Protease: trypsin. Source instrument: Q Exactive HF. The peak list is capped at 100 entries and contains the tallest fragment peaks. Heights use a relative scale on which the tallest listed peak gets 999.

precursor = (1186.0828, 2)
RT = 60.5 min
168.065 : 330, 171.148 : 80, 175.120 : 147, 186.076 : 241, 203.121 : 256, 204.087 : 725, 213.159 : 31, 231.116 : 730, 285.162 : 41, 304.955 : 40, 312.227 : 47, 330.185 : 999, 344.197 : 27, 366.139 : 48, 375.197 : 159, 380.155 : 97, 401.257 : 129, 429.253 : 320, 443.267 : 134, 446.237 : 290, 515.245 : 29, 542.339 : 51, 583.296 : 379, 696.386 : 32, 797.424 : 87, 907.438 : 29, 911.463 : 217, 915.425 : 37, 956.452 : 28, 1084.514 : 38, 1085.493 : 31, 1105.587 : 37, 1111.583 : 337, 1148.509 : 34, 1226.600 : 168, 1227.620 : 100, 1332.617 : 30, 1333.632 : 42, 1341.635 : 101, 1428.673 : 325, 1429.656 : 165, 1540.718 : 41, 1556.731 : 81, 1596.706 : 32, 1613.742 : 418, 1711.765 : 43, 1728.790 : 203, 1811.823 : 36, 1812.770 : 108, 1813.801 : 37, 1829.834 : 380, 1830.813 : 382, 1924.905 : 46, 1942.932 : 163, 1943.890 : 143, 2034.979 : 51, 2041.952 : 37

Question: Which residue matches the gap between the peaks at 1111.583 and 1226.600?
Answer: They sit 115.017 apart, and that matches aspartate (D) (residue mass 115.027).

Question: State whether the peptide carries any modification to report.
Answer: Nope.

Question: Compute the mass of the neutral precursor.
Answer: Computed: 2370.151 Da. Method: (m/z − 1.00728) × 2.

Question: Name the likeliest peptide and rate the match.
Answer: {"VMVVITDGQSDDSINTLHAAER": "99%"}

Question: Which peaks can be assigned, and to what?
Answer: b3 330.185, b2 231.116, y15 1613.742, y17 1829.834, y5 583.296, y10 1111.583, y13 1428.673, b4 429.253, y4 446.237, a2 203.121, y8 911.463, y16 1728.790, y11 1226.600, y18 1942.932, y3 375.197, y1 175.120, int(MVVI) 443.267, a4 401.257, y17-NH3 1812.770, y12 1341.635, y7 797.424, y14 1556.731, b5 542.339, int(VVI) 312.227, y18-H2O 1924.905, y16-NH3 1711.765, y19 2041.952, y17²⁺ 915.425, y17-H2O 1811.823, y6 696.386, y15-NH3 1596.706, int(VI) 213.159

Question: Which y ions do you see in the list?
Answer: y1, y3, y4, y5, y6, y7, y8, y10, y11, y12, y13, y14, y15, y16, y17, y18 and y19.